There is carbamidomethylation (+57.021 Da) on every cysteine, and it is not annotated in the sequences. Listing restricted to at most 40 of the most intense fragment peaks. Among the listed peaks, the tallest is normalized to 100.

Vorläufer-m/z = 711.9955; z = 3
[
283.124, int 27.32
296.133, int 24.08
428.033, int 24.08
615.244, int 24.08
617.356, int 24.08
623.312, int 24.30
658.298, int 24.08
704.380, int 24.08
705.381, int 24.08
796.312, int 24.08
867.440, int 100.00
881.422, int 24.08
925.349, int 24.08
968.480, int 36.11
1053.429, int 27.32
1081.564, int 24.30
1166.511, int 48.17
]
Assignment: DPTATM[Oxidation]YEQLTYSEVLEK (probable)
PTMs: oxidation on M6; Calculated mass: 2132.9824 Da; Share of listed intensity explained: 67%; Backbone bonds with an ion: 7 of 17; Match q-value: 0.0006; Neutral mass: 2132.965 Da; Residues whose order the peaks leave open: D1-Y7, E14-K18
Assigned peaks: 867.440 [y7], 1166.511 [b10], 968.480 [y8], 1053.429 [b9], 1081.564 [y9], 615.244 [b6-H2O], 617.356 [y5], 704.380 [y6], 796.312 [b7], 925.349 [b8]

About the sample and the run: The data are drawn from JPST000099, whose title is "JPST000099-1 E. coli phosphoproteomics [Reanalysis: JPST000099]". The sample comes from Escherichia coli. Experimental condition: extract: phosphopeptide enrichment. Protease for the digest: trypsin. For these measurements the instrument was TripleTOF 5600.